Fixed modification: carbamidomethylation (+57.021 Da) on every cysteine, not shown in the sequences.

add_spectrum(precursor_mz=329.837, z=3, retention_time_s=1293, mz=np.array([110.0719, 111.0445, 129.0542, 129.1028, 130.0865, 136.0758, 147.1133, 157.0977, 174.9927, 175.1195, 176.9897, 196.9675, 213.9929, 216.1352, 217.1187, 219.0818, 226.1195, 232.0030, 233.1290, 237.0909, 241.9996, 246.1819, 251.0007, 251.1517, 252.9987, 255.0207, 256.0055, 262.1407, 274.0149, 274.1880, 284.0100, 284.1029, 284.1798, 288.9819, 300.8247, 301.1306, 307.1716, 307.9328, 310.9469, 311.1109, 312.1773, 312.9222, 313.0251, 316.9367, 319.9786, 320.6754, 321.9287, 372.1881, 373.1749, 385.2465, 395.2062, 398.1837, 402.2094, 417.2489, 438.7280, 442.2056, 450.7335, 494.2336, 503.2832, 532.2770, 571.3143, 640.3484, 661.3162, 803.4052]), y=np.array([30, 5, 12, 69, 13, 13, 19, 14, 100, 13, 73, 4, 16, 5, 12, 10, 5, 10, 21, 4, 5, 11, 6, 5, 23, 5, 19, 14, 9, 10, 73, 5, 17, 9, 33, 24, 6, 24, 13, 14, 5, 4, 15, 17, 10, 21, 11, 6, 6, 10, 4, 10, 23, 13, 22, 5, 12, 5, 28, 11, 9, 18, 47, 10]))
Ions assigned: 147.1133 y1; 262.1407 y2; 503.2832 y4; 640.3484 y5; 320.6754 y5²⁺; 803.4052 y6; 402.2094 y6²⁺; 450.7335 y7²⁺; 300.8247 y7³⁺; 129.1028 y1-H2O; 130.0865 y1-NH3; 372.1881 y3-H2O; 373.1749 y3-NH3; 157.0977 a2; 398.1837 PYH internal; 494.2336 HLQD internal; 110.0719 immonium H; 136.0758 immonium Y
Call: SPYHLQDK, very strong
Mods: none; Calculated mass: 986.4821 Da; Bonds covered: 6 of 7; Neutral mass: 986.489 Da; Order not fixed by the main ion series: L5-Q6

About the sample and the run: The sample derives from Homo sapiens. Fragmentation type: HCD.